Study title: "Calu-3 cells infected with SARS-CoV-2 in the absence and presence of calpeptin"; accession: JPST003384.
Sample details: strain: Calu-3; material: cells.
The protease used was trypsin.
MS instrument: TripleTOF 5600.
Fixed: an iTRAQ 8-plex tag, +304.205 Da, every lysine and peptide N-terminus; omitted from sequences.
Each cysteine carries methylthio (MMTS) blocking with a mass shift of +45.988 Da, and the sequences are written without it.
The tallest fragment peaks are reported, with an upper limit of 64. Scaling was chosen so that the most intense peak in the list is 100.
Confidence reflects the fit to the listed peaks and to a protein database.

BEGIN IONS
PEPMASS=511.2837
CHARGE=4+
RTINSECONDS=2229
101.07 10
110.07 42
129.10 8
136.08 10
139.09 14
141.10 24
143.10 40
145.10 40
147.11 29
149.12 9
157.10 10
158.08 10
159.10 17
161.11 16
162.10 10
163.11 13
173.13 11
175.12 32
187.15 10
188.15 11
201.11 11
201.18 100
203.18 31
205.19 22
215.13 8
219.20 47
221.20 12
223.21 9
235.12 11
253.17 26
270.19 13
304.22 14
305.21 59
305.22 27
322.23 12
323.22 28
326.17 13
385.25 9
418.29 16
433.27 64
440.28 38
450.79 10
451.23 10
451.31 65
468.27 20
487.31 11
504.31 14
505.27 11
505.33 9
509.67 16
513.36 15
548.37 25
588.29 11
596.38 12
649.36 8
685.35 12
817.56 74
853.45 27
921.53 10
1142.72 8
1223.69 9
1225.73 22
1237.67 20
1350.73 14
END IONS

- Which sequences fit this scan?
  QASTLIDRPAPHFER
Match confidence: confident, 99%

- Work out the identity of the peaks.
  175.12 y1, 451.23 y3, 588.29 y4, 685.35 y5, 853.45 y7, 505.27 y8 2+, 1350.73 y11, 433.27 b1, 504.31 b2, 101.07 immonium Q, 110.07 immonium H, 305.21 tag ion

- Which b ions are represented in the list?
  b1 and b2.

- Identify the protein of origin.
  Band 4.1-like protein 2 (EPB41L2, O43491), residues 527 to 541.